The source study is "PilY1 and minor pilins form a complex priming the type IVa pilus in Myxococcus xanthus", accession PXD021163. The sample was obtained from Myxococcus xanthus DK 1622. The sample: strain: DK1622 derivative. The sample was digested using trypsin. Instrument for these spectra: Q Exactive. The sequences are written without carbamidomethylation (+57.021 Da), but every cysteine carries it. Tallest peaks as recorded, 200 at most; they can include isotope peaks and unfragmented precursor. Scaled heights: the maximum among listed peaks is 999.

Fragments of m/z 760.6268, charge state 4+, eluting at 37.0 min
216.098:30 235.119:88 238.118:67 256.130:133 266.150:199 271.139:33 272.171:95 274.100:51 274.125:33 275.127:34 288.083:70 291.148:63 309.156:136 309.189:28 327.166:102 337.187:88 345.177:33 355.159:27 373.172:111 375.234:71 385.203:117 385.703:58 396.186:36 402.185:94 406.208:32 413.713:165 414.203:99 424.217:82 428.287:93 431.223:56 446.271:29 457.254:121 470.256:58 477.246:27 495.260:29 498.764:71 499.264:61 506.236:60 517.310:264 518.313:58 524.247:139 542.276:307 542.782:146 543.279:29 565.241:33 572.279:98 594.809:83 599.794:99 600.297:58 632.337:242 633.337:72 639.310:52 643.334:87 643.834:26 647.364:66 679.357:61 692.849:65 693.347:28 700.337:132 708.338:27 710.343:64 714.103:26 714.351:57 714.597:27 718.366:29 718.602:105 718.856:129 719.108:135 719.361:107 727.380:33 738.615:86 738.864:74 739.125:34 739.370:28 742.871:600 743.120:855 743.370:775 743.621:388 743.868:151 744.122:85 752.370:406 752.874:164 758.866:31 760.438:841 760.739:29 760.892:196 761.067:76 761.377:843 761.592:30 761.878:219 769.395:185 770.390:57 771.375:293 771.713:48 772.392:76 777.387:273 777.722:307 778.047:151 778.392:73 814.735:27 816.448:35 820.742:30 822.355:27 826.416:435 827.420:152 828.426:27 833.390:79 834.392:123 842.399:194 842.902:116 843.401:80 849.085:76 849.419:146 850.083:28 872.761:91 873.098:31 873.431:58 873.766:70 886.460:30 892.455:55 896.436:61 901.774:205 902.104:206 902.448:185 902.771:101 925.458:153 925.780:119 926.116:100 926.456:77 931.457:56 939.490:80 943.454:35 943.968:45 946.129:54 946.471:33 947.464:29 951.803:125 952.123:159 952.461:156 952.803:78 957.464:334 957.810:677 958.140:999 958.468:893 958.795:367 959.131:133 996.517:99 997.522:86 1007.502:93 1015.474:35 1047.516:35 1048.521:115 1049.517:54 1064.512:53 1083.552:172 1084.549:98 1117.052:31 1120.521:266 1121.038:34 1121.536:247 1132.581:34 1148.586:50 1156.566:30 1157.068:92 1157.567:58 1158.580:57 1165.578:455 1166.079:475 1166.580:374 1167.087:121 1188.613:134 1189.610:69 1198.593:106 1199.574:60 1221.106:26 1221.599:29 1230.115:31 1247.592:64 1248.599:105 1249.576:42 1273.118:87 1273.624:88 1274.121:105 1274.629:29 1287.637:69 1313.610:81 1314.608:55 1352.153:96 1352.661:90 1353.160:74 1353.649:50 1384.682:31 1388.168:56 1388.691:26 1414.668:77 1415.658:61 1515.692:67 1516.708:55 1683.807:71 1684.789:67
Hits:
* APPASASQPPRPAQPATTDDSGLGHDAASLR 0.99
Mods: none | Molecular formula: C127H203N41O46 | Calculated mass: 3038.4806 Da | Mass error: -0.8 ppm | Intensity explained: 61% | Backbone bonds with an ion: 23 of 30 | Taxon: Myxococcus xanthus | Precursor neutral mass: 3038.478 Da | Order not fixed by the main ion series: S7-Q8, P10-Q14, S29-R31
Identified fragments: 216.098 internal SQ, 238.118 internal PAS-H2O, 256.130 internal PAS, 266.150 b3+, 309.189 a4+, 327.166 internal PASA, 337.187 b4+, 373.172 internal DSGL, 375.234 y3+, 385.203 y7++, 385.703 y7++ iso1, 406.208 b5-H2O+, 413.713 y8++, 424.217 b5+, 446.271 y4+, 470.256 y9++, 477.246 b6-H2O+, 495.260 b6+, 498.764 y10++, 499.264 y10++ iso1, 517.310 y5+, 518.313 y5+ iso1, 542.276 y11++, 542.782 y11++ iso1, 543.279 y11++ iso2, 599.794 y12++, 600.297 y12++ iso1, 632.337 y6+, 633.337 y6+ iso1, 647.364 internal PPRPAQ, 710.343 b8+, 718.366 b15-H2O++, 718.602 y29++++, 718.856 y29++++ iso1, 719.108 y29++++ iso2, 719.361 y29++++ iso3, 727.380 b15++, 742.871 y30++++, 743.120 y30++++ iso1, 743.370 y30++++ iso2, 743.621 y30++++ iso3, 752.370 y7-NH3+, 769.395 y7+, 777.387 y23+++, 777.722 y23+++ iso1, 826.416 y8+, 827.420 y8+ iso1, 828.426 y8+ iso2, 833.390 y17-H2O++, 842.399 y17++, 842.902 y17++ iso1, 843.401 y17++ iso2, 849.085 y25+++, 849.419 y25+++ iso1, 872.761 y26+++, 873.098 y26+++ iso1, 873.431 y26+++ iso2, 873.766 y26+++ iso3, 901.774 y27+++, 902.104 y27+++ iso1, 925.458 y28+++, 939.490 y9+, 957.810 y29+++, 958.140 y29+++ iso1, 958.468 y29+++ iso2, 958.795 y29+++ iso3, 996.517 y10+, 997.522 y10+ iso1, 1083.552 y11+, 1084.549 y11+ iso1, 1117.052 y22++, 1156.566 y23-H2O++, 1157.068 y23-NH3++, 1157.567 y23-NH3++ iso1, 1165.578 y23++, 1166.079 y23++ iso1, 1166.580 y23++ iso2, 1167.087 y23++ iso3, 1198.593 y12+, 1221.106 y24-NH3++, 1221.599 y24-NH3++ iso1, 1273.118 y25++, 1273.624 y25++ iso1, 1274.121 y25++ iso2, 1274.629 y25++ iso3, 1313.610 y13+, 1314.608 y13+ iso1, 1352.153 y27++, 1352.661 y27++ iso1, 1353.160 y27++ iso2, 1414.668 y14+, 1515.692 y15+, 1516.708 y15+ iso1, 1683.807 y17+